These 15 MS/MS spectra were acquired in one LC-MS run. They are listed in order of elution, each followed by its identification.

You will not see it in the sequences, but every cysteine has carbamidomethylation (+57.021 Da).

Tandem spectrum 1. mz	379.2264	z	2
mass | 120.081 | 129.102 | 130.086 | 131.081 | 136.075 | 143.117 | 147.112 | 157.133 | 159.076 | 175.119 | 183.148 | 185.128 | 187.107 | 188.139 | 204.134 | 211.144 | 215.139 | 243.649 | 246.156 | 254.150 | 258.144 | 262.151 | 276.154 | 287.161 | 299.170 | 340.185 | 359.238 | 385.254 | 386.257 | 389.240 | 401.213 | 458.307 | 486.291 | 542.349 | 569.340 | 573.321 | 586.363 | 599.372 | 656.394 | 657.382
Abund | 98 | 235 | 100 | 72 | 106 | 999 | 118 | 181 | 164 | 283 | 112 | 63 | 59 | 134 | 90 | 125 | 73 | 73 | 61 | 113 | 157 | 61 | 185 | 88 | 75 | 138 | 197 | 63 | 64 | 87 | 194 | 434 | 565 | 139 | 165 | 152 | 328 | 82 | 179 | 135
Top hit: TGLPLEK, 99%
Peaks accounted for: 129.10 = y1-H2O, 130.09 = y1-NH3, 131.08 = a2, 147.11 = y1, 159.08 = b2, 243.65 = y4++, 254.15 = b3-H2O, 258.14 = y2-H2O, 276.15 = y2, 340.19 = internal PLE, 389.24 = y3, 486.29 = y4, 599.37 = y5, 656.39 = y6

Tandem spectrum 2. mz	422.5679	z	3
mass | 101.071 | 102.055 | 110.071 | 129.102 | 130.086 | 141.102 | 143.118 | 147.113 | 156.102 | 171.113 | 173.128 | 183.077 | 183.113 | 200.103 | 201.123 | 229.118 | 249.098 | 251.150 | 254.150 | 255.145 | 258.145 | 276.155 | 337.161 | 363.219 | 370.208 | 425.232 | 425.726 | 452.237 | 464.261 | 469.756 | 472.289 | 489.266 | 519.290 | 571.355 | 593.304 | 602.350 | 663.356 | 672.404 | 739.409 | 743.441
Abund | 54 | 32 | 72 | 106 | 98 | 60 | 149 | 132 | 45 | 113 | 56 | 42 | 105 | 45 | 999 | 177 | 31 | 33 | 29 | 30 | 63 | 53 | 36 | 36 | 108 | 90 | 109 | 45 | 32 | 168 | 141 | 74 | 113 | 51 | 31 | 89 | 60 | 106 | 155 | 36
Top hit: DLVAQHLNVEK, 99%
Peaks accounted for: 101.07 = immonium Q, 102.06 = immonium E, 110.07 = immonium H, 129.10 = y1-H2O, 130.09 = y1-NH3, 147.11 = y1, 200.10 = internal AQ, 201.12 = a2, 229.12 = b2, 251.15 = internal HL, 258.15 = y2-H2O, 276.16 = y2, 337.16 = internal AQH, 370.21 = y6++, 425.23 = y7-H2O++, 425.73 = y7-NH3++, 464.26 = internal HLNV, 469.76 = y8++, 489.27 = y4, 519.29 = y9++, 602.35 = y5, 739.41 = y6
Probable second peptide in the scan: VATVSLPR (2+), giving 171.11 = b2, 472.29 = y4, 571.36 = y5, 672.40 = y6, 743.44 = y7

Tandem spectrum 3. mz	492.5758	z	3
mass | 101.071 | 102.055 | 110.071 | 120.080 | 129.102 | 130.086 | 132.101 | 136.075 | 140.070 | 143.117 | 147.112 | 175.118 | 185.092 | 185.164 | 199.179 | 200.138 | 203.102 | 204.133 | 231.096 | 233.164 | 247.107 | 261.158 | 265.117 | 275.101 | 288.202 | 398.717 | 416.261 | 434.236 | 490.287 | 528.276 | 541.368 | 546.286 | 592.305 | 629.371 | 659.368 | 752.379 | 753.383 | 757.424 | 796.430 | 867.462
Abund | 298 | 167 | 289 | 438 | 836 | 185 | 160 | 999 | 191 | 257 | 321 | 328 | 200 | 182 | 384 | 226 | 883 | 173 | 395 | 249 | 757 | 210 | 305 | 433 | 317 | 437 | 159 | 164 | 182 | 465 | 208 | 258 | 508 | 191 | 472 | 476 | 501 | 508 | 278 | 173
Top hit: EYGASTAHLEELR, 99%
Peaks accounted for: 102.06 = a1, 110.07 = immonium H, 136.08 = immonium Y, 175.12 = y1, 265.12 = a2, 275.10 = b2-H2O, 288.20 = y2, 398.72 = y6++, 434.24 = y7++, 528.28 = y9++, 546.29 = y4, 592.31 = y11++, 659.37 = y5, 796.43 = y6, 867.46 = y7

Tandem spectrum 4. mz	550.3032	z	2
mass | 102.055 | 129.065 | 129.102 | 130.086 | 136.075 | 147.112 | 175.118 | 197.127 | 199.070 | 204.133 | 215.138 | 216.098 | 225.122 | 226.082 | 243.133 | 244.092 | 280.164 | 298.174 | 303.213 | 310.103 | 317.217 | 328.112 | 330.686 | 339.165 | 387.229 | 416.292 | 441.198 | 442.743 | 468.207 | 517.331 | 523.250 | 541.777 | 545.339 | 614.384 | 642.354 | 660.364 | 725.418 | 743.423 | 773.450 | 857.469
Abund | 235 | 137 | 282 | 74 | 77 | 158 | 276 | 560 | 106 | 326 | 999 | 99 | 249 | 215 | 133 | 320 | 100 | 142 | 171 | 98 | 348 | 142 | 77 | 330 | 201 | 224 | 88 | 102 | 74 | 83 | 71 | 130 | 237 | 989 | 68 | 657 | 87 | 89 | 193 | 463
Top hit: EINEPTVLGK, 99%
Peaks accounted for: 102.06 = a1, 129.10 = y1-H2O, 130.09 = y1-NH3, 147.11 = y1, 204.13 = y2, 215.14 = a2, 216.10 = internal NE-CO, 225.12 = b2-H2O, 226.08 = internal NE-H2O, 243.13 = b2, 244.09 = internal NE, 280.16 = internal PTV-H2O, 298.17 = internal PTV, 317.22 = y3, 339.17 = b3-H2O, 468.21 = b4-H2O, 517.33 = y5, 614.38 = y6, 725.42 = y7-H2O, 743.42 = y7, 857.47 = y8

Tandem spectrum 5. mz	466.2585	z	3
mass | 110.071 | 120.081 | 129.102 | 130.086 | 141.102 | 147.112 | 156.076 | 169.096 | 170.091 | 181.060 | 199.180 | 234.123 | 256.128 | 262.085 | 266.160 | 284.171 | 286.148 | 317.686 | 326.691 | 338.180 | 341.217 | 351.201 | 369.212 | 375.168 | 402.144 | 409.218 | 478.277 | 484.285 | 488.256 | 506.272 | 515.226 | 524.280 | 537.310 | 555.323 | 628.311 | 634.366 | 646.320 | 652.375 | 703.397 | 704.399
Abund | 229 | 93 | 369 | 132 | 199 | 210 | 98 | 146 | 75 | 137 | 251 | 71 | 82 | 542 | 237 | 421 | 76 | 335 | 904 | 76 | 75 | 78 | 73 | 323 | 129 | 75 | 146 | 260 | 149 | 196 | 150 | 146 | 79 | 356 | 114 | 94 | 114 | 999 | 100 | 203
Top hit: NM[Oxidation]IITGVPASIHK, 99%
Peaks accounted for: 110.07 = immonium H, 129.10 = y1-H2O, 130.09 = y1-NH3, 141.10 = internal PA-CO, 147.11 = y1, 169.10 = internal PA, 256.13 = internal PAS, 262.09 = b2, 266.16 = y2-H2O, 284.17 = y2, 317.69 = y6-H2O++, 326.69 = y6++, 338.18 = internal SIH, 369.21 = internal PASI, 375.17 = b3, 409.22 = internal ASIH, 484.29 = y4, 488.26 = b4, 506.27 = internal PASIH, 537.31 = y5-H2O, 555.32 = y5, 628.31 = b6-H2O, 634.37 = y6-H2O, 646.32 = b6, 652.38 = y6

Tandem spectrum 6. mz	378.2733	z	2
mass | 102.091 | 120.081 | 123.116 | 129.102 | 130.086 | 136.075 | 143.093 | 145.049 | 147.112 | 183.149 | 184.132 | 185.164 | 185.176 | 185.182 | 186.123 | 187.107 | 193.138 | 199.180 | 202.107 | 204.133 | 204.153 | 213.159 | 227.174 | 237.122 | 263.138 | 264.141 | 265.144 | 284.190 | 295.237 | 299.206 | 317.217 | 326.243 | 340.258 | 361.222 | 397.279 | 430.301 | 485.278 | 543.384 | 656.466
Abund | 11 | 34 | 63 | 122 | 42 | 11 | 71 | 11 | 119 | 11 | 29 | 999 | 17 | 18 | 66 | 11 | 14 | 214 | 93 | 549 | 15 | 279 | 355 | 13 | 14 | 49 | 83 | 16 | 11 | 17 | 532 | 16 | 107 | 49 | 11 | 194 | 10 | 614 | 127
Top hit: VILLIGK, 99%
Peaks accounted for: 129.10 = y1-H2O, 130.09 = y1-NH3, 147.11 = y1, 185.16 = a2, 186.12 = y2-H2O, 187.11 = y2-NH3, 199.18 = internal IL-CO, 204.13 = y2, 213.16 = b2, 227.17 = internal IL, 299.21 = y3-H2O, 317.22 = y3, 326.24 = b3, 340.26 = internal ILL, 397.28 = internal LLIG, 430.30 = y4, 543.38 = y5, 656.47 = y6

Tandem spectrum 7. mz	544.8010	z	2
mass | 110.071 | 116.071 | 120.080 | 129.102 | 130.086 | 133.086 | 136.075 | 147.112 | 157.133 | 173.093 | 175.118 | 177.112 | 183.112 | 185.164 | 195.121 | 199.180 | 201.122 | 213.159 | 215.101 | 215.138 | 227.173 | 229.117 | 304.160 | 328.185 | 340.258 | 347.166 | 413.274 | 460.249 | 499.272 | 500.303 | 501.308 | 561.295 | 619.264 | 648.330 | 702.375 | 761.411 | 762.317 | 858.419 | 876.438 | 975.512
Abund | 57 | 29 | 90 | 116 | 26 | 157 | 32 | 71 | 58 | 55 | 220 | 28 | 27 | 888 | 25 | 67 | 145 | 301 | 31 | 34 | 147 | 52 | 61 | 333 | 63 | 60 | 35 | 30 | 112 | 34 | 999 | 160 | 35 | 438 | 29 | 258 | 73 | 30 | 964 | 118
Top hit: LVDLSTIGDR, 99%
Peaks accounted for: 175.12 = y1, 183.11 = internal LS-H2O, 185.16 = a2, 201.12 = internal LS, 213.16 = b2, 215.10 = internal VD, 215.14 = internal TI, 229.12 = internal DL, 328.19 = b3, 347.17 = y3, 460.25 = y4, 561.30 = y5, 648.33 = y6, 761.41 = y7, 876.44 = y8, 975.51 = y9

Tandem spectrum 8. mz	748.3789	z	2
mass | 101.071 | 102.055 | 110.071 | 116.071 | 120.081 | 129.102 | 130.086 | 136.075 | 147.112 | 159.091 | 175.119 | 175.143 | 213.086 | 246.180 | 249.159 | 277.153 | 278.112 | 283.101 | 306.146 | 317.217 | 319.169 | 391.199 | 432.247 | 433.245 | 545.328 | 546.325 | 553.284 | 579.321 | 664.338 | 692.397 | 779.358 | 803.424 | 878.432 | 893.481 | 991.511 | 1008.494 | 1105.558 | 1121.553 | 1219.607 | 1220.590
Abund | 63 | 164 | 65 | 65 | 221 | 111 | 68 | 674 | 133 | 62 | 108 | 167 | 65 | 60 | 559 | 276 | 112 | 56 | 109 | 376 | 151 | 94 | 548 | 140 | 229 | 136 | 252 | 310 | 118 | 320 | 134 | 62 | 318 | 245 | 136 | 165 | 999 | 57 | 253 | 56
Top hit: LYNPDNSIFLSGR, 99%
Peaks accounted for: 120.08 = immonium F, 136.08 = immonium Y, 175.12 = y1, 213.09 = internal PD, 249.16 = a2, 277.15 = b2, 278.11 = internal YN, 319.17 = y3, 391.20 = b3, 553.28 = y10++, 579.32 = y5, 692.40 = y6, 893.48 = y8, 1008.49 = y9, 1105.56 = y10, 1219.61 = y11

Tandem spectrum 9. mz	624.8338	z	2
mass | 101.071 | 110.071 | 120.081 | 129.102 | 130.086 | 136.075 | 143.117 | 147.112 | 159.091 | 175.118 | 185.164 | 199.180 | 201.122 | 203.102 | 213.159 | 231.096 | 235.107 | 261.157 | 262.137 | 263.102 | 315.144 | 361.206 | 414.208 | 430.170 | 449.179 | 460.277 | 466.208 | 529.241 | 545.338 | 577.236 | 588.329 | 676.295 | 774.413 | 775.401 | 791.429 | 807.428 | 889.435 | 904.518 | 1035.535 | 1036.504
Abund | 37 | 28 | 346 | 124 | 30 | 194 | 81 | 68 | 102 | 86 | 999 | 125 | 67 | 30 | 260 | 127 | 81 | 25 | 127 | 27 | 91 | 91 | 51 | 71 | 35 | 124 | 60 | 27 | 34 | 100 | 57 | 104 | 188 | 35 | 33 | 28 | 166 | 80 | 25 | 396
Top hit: VIFDWQVVDK, 99%
Peaks accounted for: 101.07 = immonium Q, 120.08 = immonium F, 129.10 = y1-H2O, 130.09 = y1-NH3, 147.11 = y1, 159.09 = immonium W, 185.16 = a2, 213.16 = b2, 235.11 = internal FD-CO, 261.16 = internal IF, 262.14 = y2, 263.10 = internal FD, 315.14 = internal WQ, 361.21 = y3, 414.21 = internal WQV, 430.17 = internal DWQ, 449.18 = internal FDW, 460.28 = y4, 529.24 = internal DWQV, 577.24 = internal FDWQ, 588.33 = y5, 774.41 = y6, 889.44 = y7, 1036.50 = y8

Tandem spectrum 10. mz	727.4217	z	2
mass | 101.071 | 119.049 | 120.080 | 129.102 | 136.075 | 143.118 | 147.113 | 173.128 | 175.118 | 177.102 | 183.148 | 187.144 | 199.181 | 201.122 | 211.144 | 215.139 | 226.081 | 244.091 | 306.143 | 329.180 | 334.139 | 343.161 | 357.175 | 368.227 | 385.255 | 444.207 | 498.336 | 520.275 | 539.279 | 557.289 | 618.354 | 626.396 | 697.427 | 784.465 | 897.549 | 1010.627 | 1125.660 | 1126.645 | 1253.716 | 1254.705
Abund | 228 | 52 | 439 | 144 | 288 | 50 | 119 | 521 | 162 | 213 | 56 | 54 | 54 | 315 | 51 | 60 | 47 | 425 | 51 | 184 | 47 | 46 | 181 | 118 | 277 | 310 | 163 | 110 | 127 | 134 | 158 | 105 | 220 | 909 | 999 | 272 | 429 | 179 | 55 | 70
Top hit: TVQDIISAQLPIR, 99%
Peaks accounted for: 101.07 = immonium Q, 173.13 = a2, 175.12 = y1, 183.15 = internal LP-CO, 201.12 = b2, 211.14 = internal LP, 244.09 = internal QD, 329.18 = b3, 343.16 = internal VQD, 357.18 = internal QDI, 368.23 = y3-NH3, 385.26 = y3, 444.21 = b4, 498.34 = y4, 539.28 = b5-H2O, 557.29 = b5, 618.35 = y11-H2O++, 626.40 = y5, 697.43 = y6, 784.47 = y7, 897.55 = y8, 1010.63 = y9, 1125.66 = y10, 1253.72 = y11

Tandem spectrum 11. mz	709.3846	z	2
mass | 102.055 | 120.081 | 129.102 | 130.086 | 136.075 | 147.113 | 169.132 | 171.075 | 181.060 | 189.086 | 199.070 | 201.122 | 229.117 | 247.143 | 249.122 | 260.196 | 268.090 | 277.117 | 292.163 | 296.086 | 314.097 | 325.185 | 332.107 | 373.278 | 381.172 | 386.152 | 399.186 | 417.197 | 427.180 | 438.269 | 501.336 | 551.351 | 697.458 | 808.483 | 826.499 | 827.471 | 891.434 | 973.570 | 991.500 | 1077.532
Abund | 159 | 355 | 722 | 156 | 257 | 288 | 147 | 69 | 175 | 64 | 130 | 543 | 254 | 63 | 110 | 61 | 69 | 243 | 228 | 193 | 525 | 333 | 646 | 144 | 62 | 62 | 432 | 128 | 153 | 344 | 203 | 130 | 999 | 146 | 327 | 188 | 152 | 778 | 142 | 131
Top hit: ESDIFEPVQLIK, 99%
Peaks accounted for: 102.06 = a1, 120.08 = immonium F, 129.10 = y1-H2O, 130.09 = y1-NH3, 147.11 = y1, 189.09 = a2, 199.07 = b2-H2O, 201.12 = internal DI-CO, 229.12 = internal DI, 249.12 = internal FE-CO, 260.20 = y2, 277.12 = internal FE, 314.10 = b3-H2O, 325.19 = internal PVQ, 332.11 = b3, 373.28 = y3, 427.18 = b4-H2O, 438.27 = internal PVQL, 501.34 = y4, 551.35 = internal PVQLI, 697.46 = y6, 808.48 = y7-H2O, 826.50 = y7, 973.57 = y8

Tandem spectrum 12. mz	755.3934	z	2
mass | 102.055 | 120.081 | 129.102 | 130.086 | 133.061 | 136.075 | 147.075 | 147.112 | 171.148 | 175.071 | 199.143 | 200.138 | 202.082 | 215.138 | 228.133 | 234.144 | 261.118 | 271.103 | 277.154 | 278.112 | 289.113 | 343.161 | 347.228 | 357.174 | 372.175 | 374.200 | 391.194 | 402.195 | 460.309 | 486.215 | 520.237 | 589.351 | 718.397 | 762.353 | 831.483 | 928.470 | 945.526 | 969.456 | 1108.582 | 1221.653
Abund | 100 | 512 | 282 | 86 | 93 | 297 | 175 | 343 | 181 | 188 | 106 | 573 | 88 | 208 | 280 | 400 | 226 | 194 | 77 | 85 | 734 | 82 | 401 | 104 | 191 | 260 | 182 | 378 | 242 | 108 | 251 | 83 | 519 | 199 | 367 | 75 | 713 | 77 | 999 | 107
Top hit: SSNLYNIEEILSK, 99%
Peaks accounted for: 102.06 = immonium E, 129.10 = y1-H2O, 130.09 = y1-NH3, 136.08 = immonium Y, 147.08 = a2, 147.11 = y1, 175.07 = b2, 200.14 = internal NL-CO, 202.08 = internal SN, 228.13 = internal NL, 234.14 = y2, 261.12 = a3, 271.10 = b3-H2O, 277.15 = internal LY, 278.11 = internal YN, 289.11 = b3, 347.23 = y3, 357.17 = internal NIE, 372.18 = internal IEE, 374.20 = a4, 391.19 = internal NLY, 402.20 = b4, 460.31 = y4, 486.22 = internal NIEE, 520.24 = internal YNIE, 589.35 = y5, 718.40 = y6, 831.48 = y7, 945.53 = y8, 1108.58 = y9, 1221.65 = y10

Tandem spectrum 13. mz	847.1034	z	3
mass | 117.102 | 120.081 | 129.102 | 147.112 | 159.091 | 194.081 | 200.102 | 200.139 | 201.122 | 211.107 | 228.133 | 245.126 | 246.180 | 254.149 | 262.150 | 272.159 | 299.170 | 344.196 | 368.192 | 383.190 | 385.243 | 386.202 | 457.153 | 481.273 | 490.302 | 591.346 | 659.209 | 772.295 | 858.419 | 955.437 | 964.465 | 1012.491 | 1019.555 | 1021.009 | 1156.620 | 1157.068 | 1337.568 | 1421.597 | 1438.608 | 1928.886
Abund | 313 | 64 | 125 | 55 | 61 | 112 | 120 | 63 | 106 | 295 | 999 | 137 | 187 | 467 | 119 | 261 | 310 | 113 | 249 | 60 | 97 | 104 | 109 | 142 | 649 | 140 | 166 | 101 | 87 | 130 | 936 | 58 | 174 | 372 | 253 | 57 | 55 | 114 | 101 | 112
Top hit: VQASILPDDESDIHSDILTPFVK, 99%
Peaks accounted for: 120.08 = immonium F, 129.10 = y1-H2O, 147.11 = y1, 200.10 = internal QA, 200.14 = a2, 201.12 = internal SI, 211.11 = b2-NH3, 228.13 = b2, 245.13 = internal PF, 246.18 = y2, 254.15 = internal ASI-H2O, 272.16 = internal ASI, 299.17 = b3, 344.20 = internal PFV, 368.19 = b4-H2O, 385.24 = internal ASIL, 386.20 = b4, 457.15 = internal PDDE, 481.27 = b5-H2O, 490.30 = y4, 591.35 = y5, 659.21 = internal PDDESD, 858.42 = y15++, 964.47 = y17++, 1012.49 = y18-NH3++, 1021.01 = y18++, 1156.62 = y10

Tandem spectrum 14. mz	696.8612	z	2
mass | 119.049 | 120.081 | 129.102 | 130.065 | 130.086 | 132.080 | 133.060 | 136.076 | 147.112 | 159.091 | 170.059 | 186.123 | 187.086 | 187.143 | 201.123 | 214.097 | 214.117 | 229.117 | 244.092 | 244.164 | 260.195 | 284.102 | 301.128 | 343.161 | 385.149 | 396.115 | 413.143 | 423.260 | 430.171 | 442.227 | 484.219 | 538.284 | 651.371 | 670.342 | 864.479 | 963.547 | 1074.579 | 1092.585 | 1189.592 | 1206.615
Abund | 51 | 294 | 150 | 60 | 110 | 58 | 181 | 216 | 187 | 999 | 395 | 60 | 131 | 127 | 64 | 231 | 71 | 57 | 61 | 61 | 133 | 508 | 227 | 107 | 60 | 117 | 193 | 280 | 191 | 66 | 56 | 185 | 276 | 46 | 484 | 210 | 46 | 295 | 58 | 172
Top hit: WNEVNVLDYLK, 99%
Peaks accounted for: 129.10 = y1-H2O, 130.09 = y1-NH3, 136.08 = immonium Y, 147.11 = y1, 159.09 = immonium W, 186.12 = internal VN-CO, 201.12 = internal EV-CO, 214.12 = internal VN, 229.12 = internal EV, 244.09 = internal NE, 260.20 = y2, 284.10 = b2-NH3, 301.13 = b2, 343.16 = internal NEV, 413.14 = b3-NH3, 423.26 = y3, 430.17 = b3, 442.23 = internal EVNV, 538.28 = y4, 651.37 = y5, 864.48 = y7, 963.55 = y8, 1074.58 = y9-H2O, 1092.59 = y9, 1189.59 = y10-NH3

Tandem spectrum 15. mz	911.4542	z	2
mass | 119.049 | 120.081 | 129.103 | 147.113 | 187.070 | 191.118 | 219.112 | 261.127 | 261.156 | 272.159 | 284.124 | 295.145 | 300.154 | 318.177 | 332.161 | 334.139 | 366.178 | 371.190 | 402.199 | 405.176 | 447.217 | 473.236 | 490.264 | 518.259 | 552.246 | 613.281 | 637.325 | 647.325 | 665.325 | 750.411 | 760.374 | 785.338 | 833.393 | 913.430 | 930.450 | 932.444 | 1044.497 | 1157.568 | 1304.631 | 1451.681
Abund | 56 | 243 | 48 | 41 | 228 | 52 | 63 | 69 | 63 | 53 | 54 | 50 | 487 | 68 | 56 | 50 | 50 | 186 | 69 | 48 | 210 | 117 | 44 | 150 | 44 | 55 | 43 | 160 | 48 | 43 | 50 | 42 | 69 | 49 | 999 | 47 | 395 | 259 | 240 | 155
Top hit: GELAFFLNPGESLEGNK, 99%
Peaks accounted for: 120.08 = immonium F, 129.10 = y1-H2O, 147.11 = y1, 187.07 = b2, 191.12 = internal AF-CO, 219.11 = internal AF, 261.16 = y2, 272.16 = a3, 284.12 = internal PGE, 295.15 = internal FF, 300.15 = b3, 318.18 = y3, 366.18 = internal AFF, 371.19 = b4, 447.22 = y4, 490.26 = a5, 518.26 = b5, 613.28 = internal PGESLE, 647.33 = y6, 665.33 = b6, 833.39 = y8, 913.43 = y9-NH3, 930.45 = y9, 1044.50 = y10, 1157.57 = y11, 1304.63 = y12

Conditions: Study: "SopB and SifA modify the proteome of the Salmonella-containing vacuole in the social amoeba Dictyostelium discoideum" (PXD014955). Species listed for the study: Dictyostelium discoideum and Salmonella enterica subsp. enterica serovar Typhimurium str. 14028S. The peptides result from digestion with trypsin. MS/MS on Q Exactive, fragmentation by HCD.